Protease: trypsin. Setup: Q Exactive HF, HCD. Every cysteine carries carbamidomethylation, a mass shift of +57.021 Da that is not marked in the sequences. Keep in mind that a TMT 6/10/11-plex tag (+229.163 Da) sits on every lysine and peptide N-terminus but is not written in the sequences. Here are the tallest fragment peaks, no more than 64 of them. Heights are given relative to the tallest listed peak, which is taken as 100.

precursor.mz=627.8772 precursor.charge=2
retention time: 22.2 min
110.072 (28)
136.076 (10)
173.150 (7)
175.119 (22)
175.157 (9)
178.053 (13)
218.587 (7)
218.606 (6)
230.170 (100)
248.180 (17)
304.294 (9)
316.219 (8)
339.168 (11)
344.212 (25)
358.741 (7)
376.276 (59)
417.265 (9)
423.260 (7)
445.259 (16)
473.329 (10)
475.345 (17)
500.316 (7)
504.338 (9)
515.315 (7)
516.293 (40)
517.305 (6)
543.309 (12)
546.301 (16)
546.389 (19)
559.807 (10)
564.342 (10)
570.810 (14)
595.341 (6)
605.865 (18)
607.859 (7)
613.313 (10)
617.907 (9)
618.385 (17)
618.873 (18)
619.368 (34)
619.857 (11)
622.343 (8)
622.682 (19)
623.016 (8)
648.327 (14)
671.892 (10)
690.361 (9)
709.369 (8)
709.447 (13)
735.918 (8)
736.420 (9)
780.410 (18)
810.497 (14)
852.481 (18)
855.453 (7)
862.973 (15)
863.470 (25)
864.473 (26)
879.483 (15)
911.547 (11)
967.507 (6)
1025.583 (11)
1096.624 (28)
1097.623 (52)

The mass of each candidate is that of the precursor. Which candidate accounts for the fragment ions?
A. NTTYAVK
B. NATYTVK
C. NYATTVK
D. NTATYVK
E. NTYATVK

A, sequence NTTYAVK.

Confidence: confident
Matched peaks:
m/z 136.076: imm(Y)
m/z 230.170: intact tag
m/z 316.219: a1
m/z 344.212: b1
m/z 376.276: y1
m/z 417.265: a2
m/z 445.259: b2
m/z 475.345: y2
m/z 546.301: b3
m/z 546.389: y3
m/z 618.873: precursor-H2O^2+
m/z 619.368: precursor-NH3^2+
m/z 709.369: b4
m/z 709.447: y4
m/z 780.410: b5
m/z 810.497: y5
m/z 879.483: b6
m/z 911.547: y6